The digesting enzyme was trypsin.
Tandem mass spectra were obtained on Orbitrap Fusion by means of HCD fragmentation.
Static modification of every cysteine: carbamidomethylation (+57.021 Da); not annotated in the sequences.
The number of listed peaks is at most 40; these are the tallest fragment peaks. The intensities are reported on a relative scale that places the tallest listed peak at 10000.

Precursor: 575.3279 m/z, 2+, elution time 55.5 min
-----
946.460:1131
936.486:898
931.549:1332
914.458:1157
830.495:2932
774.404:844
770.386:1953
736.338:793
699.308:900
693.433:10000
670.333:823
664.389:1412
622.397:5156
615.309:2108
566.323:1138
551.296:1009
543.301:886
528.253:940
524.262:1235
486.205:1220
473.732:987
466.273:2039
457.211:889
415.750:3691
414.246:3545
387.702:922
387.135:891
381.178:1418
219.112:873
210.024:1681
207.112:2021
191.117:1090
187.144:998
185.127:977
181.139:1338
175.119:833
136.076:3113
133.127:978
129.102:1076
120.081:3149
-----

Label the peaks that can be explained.
y1: 181.139
y6: 622.397
y7: 693.433
y8: 830.495
y8(2+): 415.750
y9: 931.549
y9(2+): 466.273
b2: 219.112
b5: 528.253
b7: 670.333
a2: 191.117
precursor-H2O(2+): 566.323
AL internal: 185.127
immonium F: 120.081

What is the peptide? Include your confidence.
FATHAAALSVR[+6.0201] (0.99)

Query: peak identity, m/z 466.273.
The identity of the m/z 466.273 peak is y9(2+): the last 9 residues (THAAALSVR), charge 2+.

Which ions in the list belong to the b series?
b2, b5 and b7.